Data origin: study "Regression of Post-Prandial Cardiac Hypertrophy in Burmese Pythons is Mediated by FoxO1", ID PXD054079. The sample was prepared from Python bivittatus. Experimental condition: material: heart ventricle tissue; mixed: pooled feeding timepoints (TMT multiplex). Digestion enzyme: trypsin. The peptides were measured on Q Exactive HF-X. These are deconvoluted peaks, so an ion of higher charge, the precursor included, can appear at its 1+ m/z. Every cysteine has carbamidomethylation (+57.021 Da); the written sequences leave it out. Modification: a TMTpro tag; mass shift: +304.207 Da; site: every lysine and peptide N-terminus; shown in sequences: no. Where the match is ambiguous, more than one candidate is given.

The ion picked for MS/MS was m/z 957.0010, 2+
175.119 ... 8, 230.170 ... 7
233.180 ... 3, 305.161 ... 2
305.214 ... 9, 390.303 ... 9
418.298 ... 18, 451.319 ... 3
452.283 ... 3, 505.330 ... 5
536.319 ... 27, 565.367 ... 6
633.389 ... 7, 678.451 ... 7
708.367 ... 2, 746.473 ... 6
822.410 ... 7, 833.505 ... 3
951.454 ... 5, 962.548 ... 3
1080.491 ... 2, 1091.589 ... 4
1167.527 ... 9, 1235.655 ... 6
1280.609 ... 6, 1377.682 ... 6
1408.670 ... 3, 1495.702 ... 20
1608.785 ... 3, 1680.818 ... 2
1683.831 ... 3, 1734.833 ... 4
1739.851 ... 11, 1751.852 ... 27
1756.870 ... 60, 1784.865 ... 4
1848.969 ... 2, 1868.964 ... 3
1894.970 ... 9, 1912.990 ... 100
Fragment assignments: y1 +R 175.119, y4 +LTF 536.319, y6 +GD 708.367, y7 +N 822.410, y8 +E 951.454, y9 +E 1080.491, y10 +S 1167.527, y11 +L 1280.609, y12 +Q 1408.670, y13 +S 1495.702, b1 +I 418.298, b2 +S 505.330, b3 +Q 633.389, b4 +L 746.473, b5 +S 833.505, b6 +E 962.548, b7 +E 1091.589, b10 +NGD 1377.682, y2-NH3 305.161, a1 390.303, precursor 1912.990, whole tag 305.214
Best candidate: ISQLSEENGDLTFR (confidence 0.99)
Modified residues: only the fixed ones
Molecular formula: C76[13C]7H134N20[15N]2O29
Monoisotopic mass: 1911.9863 Da
Explained intensity: 62%
Source protein: Nuclear mitotic apparatus protein 1 isoform X1 (NUMA1, A0A9F5J818)
Organism: Python bivittatus
Observed mass: 1911.987 Da
Order not fixed by the main ion series: G9-D10, L11-F13